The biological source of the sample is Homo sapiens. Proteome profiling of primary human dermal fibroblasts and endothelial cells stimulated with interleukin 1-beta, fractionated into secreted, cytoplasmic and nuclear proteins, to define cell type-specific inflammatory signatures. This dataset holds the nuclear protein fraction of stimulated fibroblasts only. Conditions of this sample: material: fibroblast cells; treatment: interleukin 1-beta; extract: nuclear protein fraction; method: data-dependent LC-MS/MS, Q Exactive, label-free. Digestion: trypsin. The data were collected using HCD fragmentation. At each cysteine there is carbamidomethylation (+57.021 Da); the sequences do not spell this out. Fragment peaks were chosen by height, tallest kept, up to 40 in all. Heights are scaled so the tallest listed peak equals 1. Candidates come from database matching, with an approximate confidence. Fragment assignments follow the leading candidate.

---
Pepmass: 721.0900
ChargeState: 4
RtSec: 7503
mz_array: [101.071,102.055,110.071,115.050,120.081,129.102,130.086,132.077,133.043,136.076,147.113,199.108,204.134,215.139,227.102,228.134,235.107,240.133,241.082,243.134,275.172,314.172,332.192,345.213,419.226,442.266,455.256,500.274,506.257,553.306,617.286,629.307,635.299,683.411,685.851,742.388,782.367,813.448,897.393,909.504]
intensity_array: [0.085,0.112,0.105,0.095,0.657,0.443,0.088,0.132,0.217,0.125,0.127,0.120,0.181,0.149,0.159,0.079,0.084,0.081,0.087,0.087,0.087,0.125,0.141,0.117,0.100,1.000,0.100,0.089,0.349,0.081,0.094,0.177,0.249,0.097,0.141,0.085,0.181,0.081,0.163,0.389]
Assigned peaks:
y1 +K: 147.113
y2 +G: 204.134
y3 +A: 275.172
y4 +G: 332.192
y5 +S: 419.226
y6 +S: 506.257
y7 +E: 635.299
y8 +F: 782.367
y9 +D: 897.393
b2 +LE: 243.134
b4 +KE: 500.274
b10 2+: 629.307
b11 2+ +L: 685.851
y1-H2O: 129.102
y1-NH3: 130.086
y7-H2O: 617.286
a2: 215.139
internal GG: 115.050
internal NL: 228.134
immonium E: 102.055
immonium H: 110.071
immonium F: 120.081
immonium Y: 136.076
Best candidate: LEKEIETYHNLLEGGQ(deam)EDFESSGAGK, probability 0.85; or LEKEIETYHNLLEGGQEDFESSGAGK picked at isotope +1, probability 0.10
PTMs: deamidation on Q16
Calculated monoisotopic mass: 2880.3301 Da
Error: +0.3 ppm
Matched intensity: 57%
Cleavages seen: 13 of 25
Protein match: Keratin, type I cytoskeletal 9 (KRT9, P35527)
Taxon: Homo sapiens
Measured neutral mass: 2880.331 Da